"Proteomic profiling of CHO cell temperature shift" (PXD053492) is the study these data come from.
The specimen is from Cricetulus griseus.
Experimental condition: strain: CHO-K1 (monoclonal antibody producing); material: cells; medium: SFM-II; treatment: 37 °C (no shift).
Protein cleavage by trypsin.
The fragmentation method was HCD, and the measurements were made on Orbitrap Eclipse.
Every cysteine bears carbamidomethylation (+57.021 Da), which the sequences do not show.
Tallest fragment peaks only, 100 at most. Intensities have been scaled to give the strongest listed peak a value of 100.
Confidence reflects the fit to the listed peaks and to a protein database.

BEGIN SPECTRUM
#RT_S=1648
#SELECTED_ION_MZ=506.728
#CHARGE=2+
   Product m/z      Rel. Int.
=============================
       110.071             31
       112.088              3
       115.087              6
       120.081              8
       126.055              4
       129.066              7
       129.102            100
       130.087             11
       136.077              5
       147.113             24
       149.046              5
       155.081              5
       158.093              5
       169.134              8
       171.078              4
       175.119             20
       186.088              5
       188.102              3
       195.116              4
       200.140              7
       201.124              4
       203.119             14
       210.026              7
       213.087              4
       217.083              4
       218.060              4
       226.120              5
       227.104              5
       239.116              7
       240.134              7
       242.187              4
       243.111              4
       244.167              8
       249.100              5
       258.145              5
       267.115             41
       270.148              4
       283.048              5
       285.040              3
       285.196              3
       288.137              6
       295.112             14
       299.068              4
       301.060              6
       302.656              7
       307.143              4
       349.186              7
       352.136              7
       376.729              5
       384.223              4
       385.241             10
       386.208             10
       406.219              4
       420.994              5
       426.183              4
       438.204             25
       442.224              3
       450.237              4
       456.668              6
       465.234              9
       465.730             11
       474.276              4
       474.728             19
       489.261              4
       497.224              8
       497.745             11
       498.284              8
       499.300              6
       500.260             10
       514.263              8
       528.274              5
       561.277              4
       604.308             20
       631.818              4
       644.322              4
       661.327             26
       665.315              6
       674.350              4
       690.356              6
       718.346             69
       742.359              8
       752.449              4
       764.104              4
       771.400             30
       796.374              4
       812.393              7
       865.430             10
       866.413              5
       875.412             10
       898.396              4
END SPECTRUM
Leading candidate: M(ox)FGGPGTSSR
Conf.: 0.99
Runners-up: none in contention
Modified residues: oxidation on M1
Theoretical neutral mass: 1011.4444 Da
Source protein: Vimentin (Vim, G3HHR3)
Protein's organism: Cricetulus griseus
Precursor neutral mass: 1011.441 Da
Order taken from the database: P5-G6
Peak annotations:
ion	m/z
y1	175.119
y3	349.186
y4	450.237
y6	604.308
y6++	302.656
y7	661.327
y8	718.346
y9	865.430
b2	295.112
b3	352.136
y1-NH3	158.093
b3-CH4SO	288.137
a2	267.115
R-NH3 immonium	112.088
F immonium	120.081